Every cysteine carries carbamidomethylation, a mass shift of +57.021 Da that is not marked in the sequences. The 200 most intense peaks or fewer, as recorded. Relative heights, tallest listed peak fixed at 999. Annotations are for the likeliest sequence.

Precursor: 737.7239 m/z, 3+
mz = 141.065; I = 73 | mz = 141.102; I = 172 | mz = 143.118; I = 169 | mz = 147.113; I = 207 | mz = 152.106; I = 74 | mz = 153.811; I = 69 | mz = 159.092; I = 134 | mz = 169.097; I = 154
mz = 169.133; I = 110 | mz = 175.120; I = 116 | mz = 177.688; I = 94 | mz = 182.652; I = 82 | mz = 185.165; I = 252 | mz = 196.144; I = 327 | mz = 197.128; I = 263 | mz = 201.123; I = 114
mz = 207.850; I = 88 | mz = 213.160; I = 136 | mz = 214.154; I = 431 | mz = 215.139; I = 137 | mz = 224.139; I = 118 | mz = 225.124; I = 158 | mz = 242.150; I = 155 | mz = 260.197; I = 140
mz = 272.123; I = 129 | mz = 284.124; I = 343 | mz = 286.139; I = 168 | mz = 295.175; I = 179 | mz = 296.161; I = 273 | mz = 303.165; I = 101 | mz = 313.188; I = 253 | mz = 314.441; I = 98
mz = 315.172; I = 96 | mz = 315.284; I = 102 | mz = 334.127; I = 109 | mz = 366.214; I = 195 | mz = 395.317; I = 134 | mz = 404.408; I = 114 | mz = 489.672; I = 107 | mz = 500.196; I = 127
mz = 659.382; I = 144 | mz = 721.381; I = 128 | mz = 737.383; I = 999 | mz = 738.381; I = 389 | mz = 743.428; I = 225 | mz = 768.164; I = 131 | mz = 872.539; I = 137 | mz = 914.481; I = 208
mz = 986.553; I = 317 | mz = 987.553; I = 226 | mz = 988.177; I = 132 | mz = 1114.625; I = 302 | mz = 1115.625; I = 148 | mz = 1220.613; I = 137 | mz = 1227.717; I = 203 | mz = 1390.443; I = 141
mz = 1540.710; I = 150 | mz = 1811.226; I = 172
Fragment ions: 147.11 -> y1+; 260.20 -> y2+; 659.38 -> y5+; 986.55 -> y8+; 1114.63 -> y9+; 1227.72 -> y10+; 914.48 -> y16++; 242.15 -> b2+; 313.19 -> b3+; 224.14 -> b2-H2O+; 225.12 -> b2-NH3+; 295.18 -> b3-H2O+; 296.16 -> b3-NH3+; 366.21 -> b4-H2O+; 214.15 -> a2+; 284.12 -> PAD internal; 500.20 -> PADSE internal; 987.55 -> y8+ 13C; 1115.63 -> y9+ 13C
Call: QLAAPADSETLQDLVRNELK 0.90
PTMs: none; Monoisotopic mass: 2210.1543 Da; Precursor error: -2.0 ppm; From protein: Pleckstrin y domain-containing family A member 8 (MMYC01_201548, A0A175WEK6); Precursor neutral mass: 2210.150 Da

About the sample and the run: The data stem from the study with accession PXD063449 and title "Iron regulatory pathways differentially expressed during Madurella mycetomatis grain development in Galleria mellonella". Derived from Madurella mycetomatis. The digestion used trypsin. Instrument and fragmentation method: Q Exactive, HCD.